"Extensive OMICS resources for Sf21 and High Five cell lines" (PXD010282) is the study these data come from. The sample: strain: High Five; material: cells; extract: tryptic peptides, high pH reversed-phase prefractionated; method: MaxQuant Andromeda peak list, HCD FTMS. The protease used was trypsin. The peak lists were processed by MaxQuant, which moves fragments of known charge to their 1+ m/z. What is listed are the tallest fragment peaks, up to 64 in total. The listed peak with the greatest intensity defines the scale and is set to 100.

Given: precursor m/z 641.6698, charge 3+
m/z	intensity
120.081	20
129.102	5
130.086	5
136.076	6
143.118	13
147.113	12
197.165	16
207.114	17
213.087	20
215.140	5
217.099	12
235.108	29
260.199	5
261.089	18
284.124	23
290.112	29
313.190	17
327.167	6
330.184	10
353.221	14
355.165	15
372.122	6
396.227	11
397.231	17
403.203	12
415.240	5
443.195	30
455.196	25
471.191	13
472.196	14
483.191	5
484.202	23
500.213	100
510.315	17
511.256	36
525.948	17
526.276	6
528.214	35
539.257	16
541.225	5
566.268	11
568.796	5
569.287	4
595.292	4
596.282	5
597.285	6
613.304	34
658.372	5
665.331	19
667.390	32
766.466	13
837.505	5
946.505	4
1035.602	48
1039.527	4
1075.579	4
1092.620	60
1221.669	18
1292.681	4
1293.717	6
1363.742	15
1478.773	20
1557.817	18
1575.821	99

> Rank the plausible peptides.
FSIPDAAEGPTAVGHNVLK
Confidence in the match: 0.99

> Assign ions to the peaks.
Imm-F	120.081
y1-H2O	129.102
y1-NH3	130.086
y1	147.113
a2	207.114
internal-PD	213.087
b2-H2O	217.099
b2	235.108
y2	260.199
internal-PDA	284.124
internal-GPTA	327.167
b3-H2O	330.184
internal-PDAA	355.165
y16+++	525.948
b6-H2O	613.304
y6	667.390
y7	766.466
y8	837.505
y10	1035.602
y11-NH3	1075.579
y11	1092.620
y12	1221.669
y13	1292.681
y14	1363.742
y15	1478.773
y16-H2O	1557.817
y16	1575.821